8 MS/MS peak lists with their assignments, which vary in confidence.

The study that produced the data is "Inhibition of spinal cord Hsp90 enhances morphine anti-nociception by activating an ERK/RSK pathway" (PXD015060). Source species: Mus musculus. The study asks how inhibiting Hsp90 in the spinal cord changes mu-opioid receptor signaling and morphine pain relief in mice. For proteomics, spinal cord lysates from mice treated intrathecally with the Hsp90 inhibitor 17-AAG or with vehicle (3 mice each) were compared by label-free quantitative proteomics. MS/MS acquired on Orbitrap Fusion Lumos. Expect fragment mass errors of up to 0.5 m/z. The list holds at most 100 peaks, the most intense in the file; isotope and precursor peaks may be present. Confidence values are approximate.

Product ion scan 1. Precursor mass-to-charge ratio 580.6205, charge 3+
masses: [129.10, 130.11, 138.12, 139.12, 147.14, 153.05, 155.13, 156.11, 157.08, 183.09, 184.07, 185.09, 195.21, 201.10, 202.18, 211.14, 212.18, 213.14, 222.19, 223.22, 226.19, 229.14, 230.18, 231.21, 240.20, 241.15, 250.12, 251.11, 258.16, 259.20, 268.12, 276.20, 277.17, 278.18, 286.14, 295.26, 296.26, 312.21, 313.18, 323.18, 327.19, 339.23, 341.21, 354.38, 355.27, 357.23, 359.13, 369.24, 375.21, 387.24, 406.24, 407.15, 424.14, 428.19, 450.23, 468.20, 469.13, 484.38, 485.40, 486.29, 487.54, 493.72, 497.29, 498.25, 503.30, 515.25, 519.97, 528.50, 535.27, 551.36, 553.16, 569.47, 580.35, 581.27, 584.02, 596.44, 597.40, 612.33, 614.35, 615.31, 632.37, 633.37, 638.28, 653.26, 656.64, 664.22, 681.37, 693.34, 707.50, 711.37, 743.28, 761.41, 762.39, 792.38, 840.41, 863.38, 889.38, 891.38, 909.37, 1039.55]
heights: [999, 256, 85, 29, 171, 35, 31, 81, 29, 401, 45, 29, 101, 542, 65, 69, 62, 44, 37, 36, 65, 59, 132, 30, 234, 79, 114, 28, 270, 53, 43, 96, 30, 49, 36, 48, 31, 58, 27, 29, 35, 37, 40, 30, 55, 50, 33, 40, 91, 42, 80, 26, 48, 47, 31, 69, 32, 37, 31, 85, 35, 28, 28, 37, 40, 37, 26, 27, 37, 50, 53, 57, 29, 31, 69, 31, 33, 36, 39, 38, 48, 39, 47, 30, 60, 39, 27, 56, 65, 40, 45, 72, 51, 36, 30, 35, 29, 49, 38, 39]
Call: EVKEEKPS[+79.9663]EKTVEK [55%] or EVKEEKPSEKT[+79.9663]VEK [40%]
Peak assignments (first sequence): y1-H2O 129.10; a2 201.10; y2-H2O 258.16; y1 147.14; y2 276.20; y3 375.21; b4 486.29; b10-H3PO4++ 584.02; b2 229.14; b7 840.41; b9-H3PO4++ 519.97

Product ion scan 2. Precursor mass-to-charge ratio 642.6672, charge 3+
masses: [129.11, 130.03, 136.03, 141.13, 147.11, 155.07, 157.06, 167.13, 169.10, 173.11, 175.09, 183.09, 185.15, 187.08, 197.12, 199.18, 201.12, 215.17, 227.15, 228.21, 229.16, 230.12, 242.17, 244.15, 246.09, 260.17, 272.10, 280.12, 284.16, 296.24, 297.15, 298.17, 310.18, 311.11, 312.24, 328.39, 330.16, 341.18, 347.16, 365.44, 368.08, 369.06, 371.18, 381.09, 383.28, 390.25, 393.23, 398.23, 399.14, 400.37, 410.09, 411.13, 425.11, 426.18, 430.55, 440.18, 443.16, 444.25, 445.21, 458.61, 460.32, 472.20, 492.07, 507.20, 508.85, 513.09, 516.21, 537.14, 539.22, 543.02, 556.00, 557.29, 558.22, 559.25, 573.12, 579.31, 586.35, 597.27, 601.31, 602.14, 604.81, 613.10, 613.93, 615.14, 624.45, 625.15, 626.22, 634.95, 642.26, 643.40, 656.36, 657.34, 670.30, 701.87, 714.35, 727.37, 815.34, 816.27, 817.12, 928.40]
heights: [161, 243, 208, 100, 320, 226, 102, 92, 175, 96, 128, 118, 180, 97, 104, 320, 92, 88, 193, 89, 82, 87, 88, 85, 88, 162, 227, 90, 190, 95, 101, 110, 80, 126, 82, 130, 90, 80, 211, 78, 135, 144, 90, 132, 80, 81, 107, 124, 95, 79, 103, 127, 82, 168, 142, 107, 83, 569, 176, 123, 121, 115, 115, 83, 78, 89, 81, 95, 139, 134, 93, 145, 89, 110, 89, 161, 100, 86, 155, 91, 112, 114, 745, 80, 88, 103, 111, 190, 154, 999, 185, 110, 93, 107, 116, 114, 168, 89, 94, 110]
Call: KTALINKDLCAET[+79.9663]PTVK at M+1 [99%]
Peak assignments: y4 444.25; y1 147.11; y1-NH3 130.03; y3 347.16; y6-H3PO4 656.36; y4 M+1 445.21; y7-H3PO4 727.37; y8 928.40; y5 625.15; b11++ 586.35; y2 246.09; b2 230.12

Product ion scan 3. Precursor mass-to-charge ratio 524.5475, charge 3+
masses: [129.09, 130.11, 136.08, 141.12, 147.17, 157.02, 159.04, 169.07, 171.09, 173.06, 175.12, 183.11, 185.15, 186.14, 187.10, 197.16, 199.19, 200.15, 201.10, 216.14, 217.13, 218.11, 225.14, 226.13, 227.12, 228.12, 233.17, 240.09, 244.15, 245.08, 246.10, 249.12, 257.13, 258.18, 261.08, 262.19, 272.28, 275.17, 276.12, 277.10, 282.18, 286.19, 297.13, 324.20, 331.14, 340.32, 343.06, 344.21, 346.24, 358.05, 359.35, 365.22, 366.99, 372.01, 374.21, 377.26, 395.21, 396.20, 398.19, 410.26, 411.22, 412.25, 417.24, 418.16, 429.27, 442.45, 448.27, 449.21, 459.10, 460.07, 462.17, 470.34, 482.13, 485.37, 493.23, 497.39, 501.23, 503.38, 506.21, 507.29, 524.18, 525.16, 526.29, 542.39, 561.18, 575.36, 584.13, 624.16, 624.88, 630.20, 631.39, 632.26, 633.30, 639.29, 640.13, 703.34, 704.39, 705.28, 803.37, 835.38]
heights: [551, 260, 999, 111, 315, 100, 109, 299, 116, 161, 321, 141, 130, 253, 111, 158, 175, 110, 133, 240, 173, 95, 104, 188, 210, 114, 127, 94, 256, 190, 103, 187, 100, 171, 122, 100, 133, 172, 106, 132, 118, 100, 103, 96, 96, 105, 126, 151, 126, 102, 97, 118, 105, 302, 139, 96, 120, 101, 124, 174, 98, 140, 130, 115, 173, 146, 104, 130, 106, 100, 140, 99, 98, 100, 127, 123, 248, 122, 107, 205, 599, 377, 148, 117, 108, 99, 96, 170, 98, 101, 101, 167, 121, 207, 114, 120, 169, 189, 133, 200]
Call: YPDES[+79.9663]PYIGKS[+79.9663]R [90%]
Peak assignments: Y immonium 136.08; y1 175.12; y4-H3PO4 429.27; y6 803.37; a2 233.17; b2 261.08; y5-H3PO4 542.39; y3 or y11+++ 470.34

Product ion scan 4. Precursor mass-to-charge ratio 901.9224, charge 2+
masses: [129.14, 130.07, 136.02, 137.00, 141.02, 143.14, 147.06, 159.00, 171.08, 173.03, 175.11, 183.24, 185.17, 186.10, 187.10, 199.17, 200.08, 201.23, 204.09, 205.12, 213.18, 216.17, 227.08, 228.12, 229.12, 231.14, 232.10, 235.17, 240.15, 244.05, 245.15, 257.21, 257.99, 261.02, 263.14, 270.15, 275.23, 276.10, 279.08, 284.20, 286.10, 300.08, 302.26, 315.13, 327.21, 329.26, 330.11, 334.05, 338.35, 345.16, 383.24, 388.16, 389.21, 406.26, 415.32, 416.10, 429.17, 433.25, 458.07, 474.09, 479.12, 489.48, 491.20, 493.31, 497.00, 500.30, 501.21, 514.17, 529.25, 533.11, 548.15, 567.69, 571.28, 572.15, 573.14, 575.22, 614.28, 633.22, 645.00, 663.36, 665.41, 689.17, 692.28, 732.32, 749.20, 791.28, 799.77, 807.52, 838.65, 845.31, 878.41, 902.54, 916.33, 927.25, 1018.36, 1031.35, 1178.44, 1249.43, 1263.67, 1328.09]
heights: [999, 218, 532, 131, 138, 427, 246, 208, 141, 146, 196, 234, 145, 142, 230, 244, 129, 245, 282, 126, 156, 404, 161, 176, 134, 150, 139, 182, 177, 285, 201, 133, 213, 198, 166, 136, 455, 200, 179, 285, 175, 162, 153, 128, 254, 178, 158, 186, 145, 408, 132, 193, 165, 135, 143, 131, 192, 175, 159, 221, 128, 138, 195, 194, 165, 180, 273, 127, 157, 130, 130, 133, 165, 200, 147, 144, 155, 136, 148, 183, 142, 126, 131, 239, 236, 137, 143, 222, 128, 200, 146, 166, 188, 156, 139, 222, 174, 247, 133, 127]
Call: S[+79.9663]KEEAFDAICQLIAGK [99%]
Peak assignments: y1-H2O or y3-H2O++ 129.14; y3 275.23; y2 204.09; y5 501.21; y12 1249.43; y1 147.06; y7 732.32; y10 1031.35; y8 845.31; y4 388.16; y9 916.33; b2-NH3 279.08; y11 1178.44

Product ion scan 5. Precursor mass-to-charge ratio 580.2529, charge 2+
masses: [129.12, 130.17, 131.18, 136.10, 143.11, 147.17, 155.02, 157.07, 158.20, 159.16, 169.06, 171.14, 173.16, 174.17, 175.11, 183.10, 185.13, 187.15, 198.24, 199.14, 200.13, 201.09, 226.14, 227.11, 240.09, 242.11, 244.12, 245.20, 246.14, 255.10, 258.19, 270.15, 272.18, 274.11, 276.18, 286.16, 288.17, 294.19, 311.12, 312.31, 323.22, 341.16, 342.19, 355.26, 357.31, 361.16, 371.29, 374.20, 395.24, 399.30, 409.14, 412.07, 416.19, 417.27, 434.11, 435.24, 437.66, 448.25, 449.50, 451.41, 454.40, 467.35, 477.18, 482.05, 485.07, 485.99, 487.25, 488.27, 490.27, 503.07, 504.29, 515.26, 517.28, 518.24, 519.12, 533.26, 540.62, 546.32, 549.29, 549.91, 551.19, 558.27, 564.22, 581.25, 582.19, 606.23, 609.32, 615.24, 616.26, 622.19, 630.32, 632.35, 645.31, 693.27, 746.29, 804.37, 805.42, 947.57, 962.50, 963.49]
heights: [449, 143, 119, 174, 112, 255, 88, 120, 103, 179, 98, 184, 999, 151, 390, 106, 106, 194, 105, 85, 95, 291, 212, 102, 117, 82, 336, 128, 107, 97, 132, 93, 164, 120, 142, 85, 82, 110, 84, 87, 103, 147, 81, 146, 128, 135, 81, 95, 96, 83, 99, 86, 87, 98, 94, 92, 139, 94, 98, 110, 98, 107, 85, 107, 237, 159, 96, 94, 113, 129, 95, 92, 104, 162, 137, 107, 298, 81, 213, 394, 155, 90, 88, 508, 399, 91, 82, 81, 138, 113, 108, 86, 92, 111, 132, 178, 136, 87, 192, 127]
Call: [+42.0106]-KSSSSGEIS[+79.9663]R [90%]
Peak assignments: y1 175.11; y2-H3PO4 244.12; b1 171.14; y8-H3PO4 804.37; b2 258.19; y3-H3PO4 357.31; y1-H2O 157.07; b2-H2O 240.09; a1 143.11; y6-H3PO4 630.32; b6-H2O 558.27

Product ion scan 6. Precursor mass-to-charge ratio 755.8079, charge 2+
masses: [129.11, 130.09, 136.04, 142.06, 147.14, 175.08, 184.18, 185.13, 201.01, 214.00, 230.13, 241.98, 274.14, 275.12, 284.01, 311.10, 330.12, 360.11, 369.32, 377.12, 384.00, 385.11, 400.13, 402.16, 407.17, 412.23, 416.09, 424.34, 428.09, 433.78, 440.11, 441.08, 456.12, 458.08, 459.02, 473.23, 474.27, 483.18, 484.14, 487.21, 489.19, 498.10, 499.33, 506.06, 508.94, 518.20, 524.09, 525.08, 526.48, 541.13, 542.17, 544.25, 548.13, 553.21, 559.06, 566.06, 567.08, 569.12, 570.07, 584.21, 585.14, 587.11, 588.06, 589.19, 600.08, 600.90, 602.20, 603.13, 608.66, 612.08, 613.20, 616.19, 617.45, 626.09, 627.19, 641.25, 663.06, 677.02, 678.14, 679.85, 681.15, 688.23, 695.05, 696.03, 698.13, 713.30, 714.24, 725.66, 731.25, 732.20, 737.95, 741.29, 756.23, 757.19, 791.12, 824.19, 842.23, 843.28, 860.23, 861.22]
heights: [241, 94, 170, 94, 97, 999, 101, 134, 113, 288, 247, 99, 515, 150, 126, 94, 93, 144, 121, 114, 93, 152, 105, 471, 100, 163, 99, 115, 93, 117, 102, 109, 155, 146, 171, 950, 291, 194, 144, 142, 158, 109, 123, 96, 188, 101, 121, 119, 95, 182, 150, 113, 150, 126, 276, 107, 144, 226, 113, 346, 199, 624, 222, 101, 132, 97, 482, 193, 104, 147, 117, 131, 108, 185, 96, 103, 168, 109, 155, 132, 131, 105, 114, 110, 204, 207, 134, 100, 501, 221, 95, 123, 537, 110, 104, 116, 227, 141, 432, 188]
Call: unknown

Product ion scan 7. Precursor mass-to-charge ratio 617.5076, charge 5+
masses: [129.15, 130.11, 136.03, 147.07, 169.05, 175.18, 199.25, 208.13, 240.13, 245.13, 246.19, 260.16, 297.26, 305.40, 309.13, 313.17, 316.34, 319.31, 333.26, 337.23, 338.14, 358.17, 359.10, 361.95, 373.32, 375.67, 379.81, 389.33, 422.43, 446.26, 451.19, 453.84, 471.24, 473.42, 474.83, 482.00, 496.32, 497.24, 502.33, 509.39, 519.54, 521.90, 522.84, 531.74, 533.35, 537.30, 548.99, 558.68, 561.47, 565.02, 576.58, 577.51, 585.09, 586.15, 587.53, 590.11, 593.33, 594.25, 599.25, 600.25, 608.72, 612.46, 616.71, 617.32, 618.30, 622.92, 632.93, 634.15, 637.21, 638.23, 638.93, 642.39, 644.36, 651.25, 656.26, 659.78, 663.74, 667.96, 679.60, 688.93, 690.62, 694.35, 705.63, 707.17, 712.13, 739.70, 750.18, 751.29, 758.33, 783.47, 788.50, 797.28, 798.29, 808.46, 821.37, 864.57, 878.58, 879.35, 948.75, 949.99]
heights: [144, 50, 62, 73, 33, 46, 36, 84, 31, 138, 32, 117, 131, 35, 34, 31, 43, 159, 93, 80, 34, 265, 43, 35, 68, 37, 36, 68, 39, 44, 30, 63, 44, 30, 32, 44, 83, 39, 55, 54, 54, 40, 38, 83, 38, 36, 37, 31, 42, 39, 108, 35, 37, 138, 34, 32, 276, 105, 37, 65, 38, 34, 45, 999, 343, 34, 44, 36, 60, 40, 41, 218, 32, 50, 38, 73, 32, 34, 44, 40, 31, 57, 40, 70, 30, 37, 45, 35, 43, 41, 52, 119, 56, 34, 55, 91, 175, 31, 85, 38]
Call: unidentified

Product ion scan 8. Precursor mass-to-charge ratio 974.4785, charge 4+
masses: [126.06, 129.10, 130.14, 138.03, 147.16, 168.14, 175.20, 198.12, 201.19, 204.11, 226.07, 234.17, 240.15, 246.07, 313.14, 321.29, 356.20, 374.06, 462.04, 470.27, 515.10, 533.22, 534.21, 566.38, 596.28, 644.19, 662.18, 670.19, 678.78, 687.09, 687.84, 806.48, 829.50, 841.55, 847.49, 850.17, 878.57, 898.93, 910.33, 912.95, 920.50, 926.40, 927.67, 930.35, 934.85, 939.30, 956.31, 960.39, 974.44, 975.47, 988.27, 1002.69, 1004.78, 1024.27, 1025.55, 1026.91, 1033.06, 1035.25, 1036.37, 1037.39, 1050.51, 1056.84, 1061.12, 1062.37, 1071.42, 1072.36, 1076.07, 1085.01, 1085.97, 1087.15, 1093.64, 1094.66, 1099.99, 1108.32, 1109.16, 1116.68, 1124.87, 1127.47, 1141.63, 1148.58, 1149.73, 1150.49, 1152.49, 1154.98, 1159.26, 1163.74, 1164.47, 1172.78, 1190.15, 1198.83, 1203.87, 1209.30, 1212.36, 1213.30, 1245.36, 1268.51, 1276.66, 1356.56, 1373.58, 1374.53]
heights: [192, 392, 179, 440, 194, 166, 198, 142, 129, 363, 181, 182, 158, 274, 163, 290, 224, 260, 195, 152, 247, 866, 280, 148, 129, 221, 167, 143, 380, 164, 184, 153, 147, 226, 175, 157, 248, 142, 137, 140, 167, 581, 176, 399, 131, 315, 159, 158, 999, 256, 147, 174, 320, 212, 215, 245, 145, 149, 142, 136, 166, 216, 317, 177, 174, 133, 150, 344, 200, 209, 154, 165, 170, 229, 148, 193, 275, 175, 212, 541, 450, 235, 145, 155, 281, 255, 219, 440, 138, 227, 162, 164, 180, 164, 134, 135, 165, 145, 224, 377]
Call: MNQLLS[+79.9663]RTPALS[+79.9663]PQRPLTTQQPQSGTLKEPDSSK [55%] or MNQLLSRT[+79.9663]PALS[+79.9663]PQRPLTTQQPQSGTLKEPDSSK [20%] or MNQLLS[+79.9663]RTPALSPQRPLT[+79.9663]TQQPQSGTLKEPDSSK [5%] or MNQLLS[+79.9663]RTPALSPQRPLTT[+79.9663]QQPQSGTLKEPDSSK [5%]
Peak assignments (first sequence): y5 533.22; b8-H3PO4 926.40; y11 1148.58; y11 M+1 1149.73; y1-H2O 129.10; b23++ or b12-H3PO4 1374.53; b19-H3PO4++ 1085.01; y9 1004.78; y3 321.29; y5 M+1 534.21; b2 246.07; b3 374.06; y21++ 1163.74; b15-H3PO4++ 878.57; b3-H2O 356.20; y13 1373.58; y1 147.16; b12-H3PO4++ or y13++ 687.84; y2 234.17; y22++ 1212.36; y6 662.18; y12 1276.66; b4-NH3 470.27